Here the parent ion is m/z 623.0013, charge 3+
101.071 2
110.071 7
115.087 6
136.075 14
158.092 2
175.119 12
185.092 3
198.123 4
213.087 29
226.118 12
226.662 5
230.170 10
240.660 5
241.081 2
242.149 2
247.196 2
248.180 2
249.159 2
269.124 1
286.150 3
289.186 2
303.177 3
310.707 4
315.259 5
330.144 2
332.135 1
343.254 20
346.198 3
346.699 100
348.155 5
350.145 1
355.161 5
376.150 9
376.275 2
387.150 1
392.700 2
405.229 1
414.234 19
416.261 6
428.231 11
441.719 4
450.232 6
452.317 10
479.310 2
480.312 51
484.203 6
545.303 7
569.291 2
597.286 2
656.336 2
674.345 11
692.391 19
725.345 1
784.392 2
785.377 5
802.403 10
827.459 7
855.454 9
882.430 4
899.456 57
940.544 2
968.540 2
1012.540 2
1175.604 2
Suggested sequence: (tmt)-LHPDYIPQEELQR, probability 99%
Modified residues: a TMT 6/10/11-plex tag on the N-terminus
Theoretical neutral mass: 1865.9839 Da
Backbone bonds with an ion: 12 of 12
Protein: MICAL-like protein 2 (Micall2, Q3TN34)
Position in protein: 836-848
Measured neutral mass: 1865.982 Da
Ions assigned:
346.699 → b4(2+)
899.456 → y7
480.312 → b2
213.087 → int PD
343.254 → b1
692.391 → b4
136.075 → Imm-Y
226.118 → int PQ
175.119 → y1
428.231 → b5(2+)
674.345 → y5
452.317 → a2
802.403 → y6
230.170 → whole tag
855.454 → b5
376.150 → int PDY
545.303 → y4
827.459 → a5
110.071 → Imm-H
416.261 → y3
484.203 → int PQEE
450.232 → y7(2+)
315.259 → a1
355.161 → int PQE
785.377 → y6-NH3
240.660 → b2(2+)
198.123 → int PQ-CO
882.430 → y7-NH3
441.719 → y7-NH3(2+)
286.150 → y2-NH3
185.092 → int PD-CO
303.177 → y2
597.286 → int PQEEL
1175.604 → y9
940.544 → a6
1012.540 → y8
968.540 → b6
289.186 → b3(2+)
784.392 → y6-H2O
101.071 → Imm-Q
242.149 → int LQ
392.700 → y6-H2O(2+)
656.336 → y5-H2O
158.092 → y1-NH3
350.145 → int HPD
387.150 → int QEE
725.345 → int PQEELQ

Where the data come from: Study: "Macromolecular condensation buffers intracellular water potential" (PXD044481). The sample was prepared from Mus musculus. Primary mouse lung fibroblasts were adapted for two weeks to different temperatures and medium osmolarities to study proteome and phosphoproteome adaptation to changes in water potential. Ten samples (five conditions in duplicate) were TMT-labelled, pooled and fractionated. Sample details: material: primary lung fibroblasts; tmt channels: control, hypoosmotic, hyperosmotic, low temperature, high temperature (duplicates) mixed in one run. Digest: trypsin. Fragmentation by HCD; spectra measured on Q Exactive.